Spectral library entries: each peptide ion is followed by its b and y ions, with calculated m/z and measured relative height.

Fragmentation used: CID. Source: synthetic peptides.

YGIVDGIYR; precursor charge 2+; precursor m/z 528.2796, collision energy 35
BEGIN PEAKS
* 175.12;2 y1
* 221.09;17 b2
* 334.18;34 b3
* 338.18;13 y2
* 418.24;8 y7++
* 433.24;18 b4
* 451.27;3 y3
* 508.29;31 y4
* 548.27;14 b5
* 605.29;2 b6
* 623.31;79 y5
* 718.38;5 b7
* 722.38;100 y6
* 835.47;17 y7
* 881.44;2 b8
* 892.49;9 y8
END PEAKS

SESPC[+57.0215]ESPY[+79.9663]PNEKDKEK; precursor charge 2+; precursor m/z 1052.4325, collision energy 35
BEGIN PEAKS
* 404.25;13 y3
* 519.28;5 y4
* 561.20;1 b5
* 647.37;30 y5
* 690.24;22 b6
* 707.82;2 y11++
* 772.34;8 y12++
* 776.41;9 y6
* 777.27;17 b7
* 793.30;1 b13++
* 852.35;100 y13++
* 874.32;1 b8
* 890.46;4 y7
* 900.88;98 y14++
* 914.86;6 b15++
* 944.40;92 y15++
* 979.38;64 b16++
* 987.51;67 y8
* 1008.92;10 y16++
* 1117.35;16 b9
* 1230.54;9 y9
* 1327.59;62 y10
* 1328.45;26 b11
* 1414.62;57 y11
* 1457.49;9 b12
* 1543.67;5 y12
* 1585.59;16 b13
* 1700.61;28 b14
* 1703.70;2 y13
* 1828.71;7 b15
* 1957.75;1 b16
END PEAKS

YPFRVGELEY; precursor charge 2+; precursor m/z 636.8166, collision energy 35
BEGIN PEAKS
* 182.08;2 y1
* 261.12;4 b2
* 311.12;4 y2
* 408.19;4 b3
* 424.21;5 y3
* 425.22;4 b7++
* 481.76;12 b8++
* 506.76;5 y8++
* 546.28;100 b9++
* 553.25;1 y4
* 555.28;48 y9++
* 564.29;13 b4
* 610.27;2 y5
* 663.36;9 b5
* 709.34;5 y6
* 720.38;6 b6
* 849.43;19 b7
* 865.44;6 y7
* 962.51;33 b8
* 1012.51;14 y8
* 1091.55;22 b9
* 1109.56;5 y9
END PEAKS